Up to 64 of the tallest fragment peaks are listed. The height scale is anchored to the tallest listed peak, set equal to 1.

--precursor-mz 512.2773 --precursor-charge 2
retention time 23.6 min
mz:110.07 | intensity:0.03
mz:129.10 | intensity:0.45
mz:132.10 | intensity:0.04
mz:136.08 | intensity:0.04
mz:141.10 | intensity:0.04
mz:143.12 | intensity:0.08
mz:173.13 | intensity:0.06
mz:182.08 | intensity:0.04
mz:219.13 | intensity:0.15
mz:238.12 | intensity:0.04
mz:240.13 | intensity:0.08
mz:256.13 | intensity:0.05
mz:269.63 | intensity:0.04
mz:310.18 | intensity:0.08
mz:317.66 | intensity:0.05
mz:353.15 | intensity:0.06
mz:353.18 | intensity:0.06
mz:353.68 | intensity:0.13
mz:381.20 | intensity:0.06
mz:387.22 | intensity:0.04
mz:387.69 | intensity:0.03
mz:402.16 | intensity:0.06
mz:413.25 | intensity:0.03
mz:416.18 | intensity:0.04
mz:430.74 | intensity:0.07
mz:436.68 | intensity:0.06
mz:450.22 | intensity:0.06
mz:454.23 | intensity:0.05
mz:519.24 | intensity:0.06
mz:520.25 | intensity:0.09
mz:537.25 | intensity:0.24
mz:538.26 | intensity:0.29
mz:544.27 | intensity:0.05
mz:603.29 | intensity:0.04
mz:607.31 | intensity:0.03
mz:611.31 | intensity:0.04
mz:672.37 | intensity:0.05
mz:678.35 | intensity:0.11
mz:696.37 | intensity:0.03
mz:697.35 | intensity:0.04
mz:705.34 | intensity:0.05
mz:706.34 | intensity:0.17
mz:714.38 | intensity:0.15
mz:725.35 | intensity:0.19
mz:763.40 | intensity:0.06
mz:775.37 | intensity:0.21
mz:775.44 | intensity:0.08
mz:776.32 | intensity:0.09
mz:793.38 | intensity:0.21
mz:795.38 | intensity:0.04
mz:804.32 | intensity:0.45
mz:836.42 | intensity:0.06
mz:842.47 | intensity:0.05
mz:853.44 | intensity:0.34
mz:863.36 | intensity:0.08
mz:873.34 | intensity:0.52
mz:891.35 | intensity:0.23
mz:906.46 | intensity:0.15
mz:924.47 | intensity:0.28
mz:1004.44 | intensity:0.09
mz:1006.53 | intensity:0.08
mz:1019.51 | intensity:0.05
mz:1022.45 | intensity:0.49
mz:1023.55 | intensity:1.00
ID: GLKNTAEKY (prob. 0.90)
Mods: none; Formula: C45H74N12O15; Calculated monoisotopic mass: 1022.5397 Da; Mass error: +0.4 ppm; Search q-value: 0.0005; Organism: Homo sapiens; Residues the ladder does not order: G1-L2, T5-E7
What each peak is: 182.08 is y1, 310.18 is y2, 611.31 is y5, 725.35 is y6, 853.44 is y7, 413.25 is b4, 714.38 is b7, 842.47 is b8, 836.42 is y7-NH3, 696.37 is b7-H2O, 697.35 is b7-NH3, 143.12 is a2, 1023.55 is parent, 136.08 is imm Y

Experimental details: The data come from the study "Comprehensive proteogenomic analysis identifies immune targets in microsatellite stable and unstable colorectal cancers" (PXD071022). Sample: Homo sapiens. Frozen tumour tissue was homogenised and lysed in CHAPS. MHC I complexes were immunoprecipitated with W6/32, eluted with acid and peptides desalted on C18 stage tips. Runs used a nanoLC Aurora 25 cm C18 column with a 106 min gradient on an Orbitrap Ascend in DDA mode. Sample conditions: material: primary tumor tissue (colon); clinical group: mucinous adenocarcinoma; extract: HLA class I peptides (W6/32 immunoprecipitation). No protease step here; the peptides were measured undigested. Source instrument: Orbitrap Ascend.